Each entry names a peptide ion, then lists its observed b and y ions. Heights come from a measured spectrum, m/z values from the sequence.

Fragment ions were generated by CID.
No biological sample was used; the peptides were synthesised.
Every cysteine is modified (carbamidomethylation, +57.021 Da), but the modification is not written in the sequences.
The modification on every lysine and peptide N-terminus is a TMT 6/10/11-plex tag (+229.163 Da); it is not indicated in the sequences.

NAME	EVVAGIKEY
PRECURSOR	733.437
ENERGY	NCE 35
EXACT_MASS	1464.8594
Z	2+
| M/Z | intensity | assignment |
| ---: | ---: | ---: |
| 359.213 | 49 | b1 |
| 458.281 | 53 | b2 |
| 557.350 | 54 | b3 |
| 578.379 | 57 | b7^2 |
| 628.387 | 52 | b4 |
| 642.900 | 100 | b8^2 |
| 668.382 | 34 | y3 |
| 685.408 | 23 | b5 |
| 781.466 | 9 | y4 |
| 798.492 | 24 | b6 |
| 838.487 | 55 | y5 |
| 909.524 | 68 | y6 |
| 1008.593 | 52 | y7 |
| 1107.661 | 37 | y8 |

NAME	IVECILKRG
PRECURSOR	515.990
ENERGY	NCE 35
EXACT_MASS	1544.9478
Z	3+
| M/Z | intensity | assignment |
| ---: | ---: | ---: |
| 232.140 | 2 | y2 |
| 295.203 | 2 | y3^2 |
| 343.254 | 18 | b1 |
| 351.745 | 3 | y4^2 |
| 408.287 | 7 | y5^2 |
| 442.323 | 17 | b2 |
| 488.302 | 100 | y6^2 |
| 552.823 | 9 | y7^2 |
| 571.365 | 48 | b3 |
| 589.398 | 3 | y3 |
| 602.358 | 34 | y8^2 |
| 657.915 | 29 | b7^2 |
| 702.482 | 4 | y4 |
| 731.396 | 25 | b4 |
| 844.480 | 12 | b5 |
| 957.564 | 2 | b6 |
| 975.597 | 2 | y6 |
| 1104.640 | 1 | y7 |

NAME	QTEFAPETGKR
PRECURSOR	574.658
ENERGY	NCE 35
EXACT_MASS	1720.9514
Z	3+
| M/Z | intensity | assignment |
| ---: | ---: | ---: |
| 175.119 | 4 | y1 |
| 295.203 | 1 | y3^2 |
| 345.727 | 100 | y4^2 |
| 358.229 | 13 | b1 |
| 459.276 | 27 | b2 |
| 494.293 | 8 | y7^2 |
| 532.377 | 5 | y2 |
| 567.827 | 19 | y8^2 |
| 588.319 | 26 | b3 |
| 589.398 | 8 | y3 |
| 632.348 | 11 | y9^2 |
| 682.872 | 30 | y10^2 |
| 690.446 | 4 | y4 |
| 735.387 | 19 | b4 |
| 774.427 | 35 | b10^2 |
| 806.425 | 35 | b5 |
| 916.541 | 10 | y6 |
| 987.578 | 2 | y7 |
| 1032.520 | 21 | b7 |
| 1134.647 | 1 | y8 |

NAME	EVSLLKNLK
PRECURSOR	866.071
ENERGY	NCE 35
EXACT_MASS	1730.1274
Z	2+
| M/Z | intensity | assignment |
| ---: | ---: | ---: |
| 359.213 | 41 | b1 |
| 376.276 | 28 | y1 |
| 458.281 | 26 | b2 |
| 480.834 | 9 | y4^2 |
| 489.360 | 18 | y2 |
| 537.376 | 9 | y5^2 |
| 545.313 | 29 | b3 |
| 564.873 | 9 | b6^2 |
| 593.918 | 11 | y6^2 |
| 603.403 | 41 | y3 |
| 621.895 | 32 | b7^2 |
| 637.434 | 24 | y7^2 |
| 658.397 | 34 | b4 |
| 678.437 | 30 | b8^2 |
| 686.968 | 100 | y8^2 |
| 771.481 | 36 | b5 |
| 960.661 | 61 | y4 |
| 1073.745 | 41 | y5 |
| 1128.739 | 35 | b6 |
| 1186.829 | 21 | y6 |
| 1242.782 | 30 | b7 |
| 1273.861 | 50 | y7 |
| 1355.866 | 32 | b8 |
| 1372.929 | 30 | y8 |

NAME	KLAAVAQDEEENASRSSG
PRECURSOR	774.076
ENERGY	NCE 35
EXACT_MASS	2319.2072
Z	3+
| M/Z | intensity | assignment |
| ---: | ---: | ---: |
| 294.218 | 10 | b1^2 |
| 350.760 | 17 | b2^2 |
| 386.278 | 52 | b3^2 |
| 406.204 | 4 | y4 |
| 421.797 | 75 | b4^2 |
| 468.704 | 1 | y9^2 |
| 471.331 | 81 | b5^2 |
| 493.237 | 21 | y5 |
| 506.850 | 60 | b6^2 |
| 533.226 | 1 | y10^2 |
| 564.274 | 15 | y6 |
| 570.879 | 37 | b7^2 |
| 587.428 | 16 | b1 |
| 590.739 | 3 | y11^2 |
| 628.392 | 100 | b8^2 |
| 654.769 | 3 | y12^2 |
| 678.317 | 53 | y7 |
| 690.287 | 2 | y13^2 |
| 692.914 | 38 | b9^2 |
| 700.512 | 13 | b2 |
| 739.821 | 17 | y14^2 |
| 757.435 | 25 | b10^2 |
| 807.359 | 33 | y8 |
| 821.956 | 40 | b11^2 |
| 842.586 | 19 | b4 |
| 867.400 | 1 | y17^2 |
| 878.978 | 15 | b12^2 |
| 914.496 | 27 | b13^2 |
| 936.402 | 30 | y9 |
| 941.655 | 22 | b5 |
| 958.012 | 11 | b14^2 |
| 1012.692 | 16 | b6 |
| 1036.063 | 15 | b15^2 |
| 1065.444 | 45 | y10 |
| 1079.579 | 4 | b16^2 |
| 1140.750 | 4 | b7 |
| 1180.471 | 31 | y11 |
| 1255.777 | 3 | b8 |
| 1308.530 | 13 | y12 |
| 1379.567 | 21 | y13 |
| 1384.820 | 1 | b9 |
| 1478.635 | 6 | y14 |
| 1549.672 | 4 | y15 |
| 1620.710 | 2 | y16 |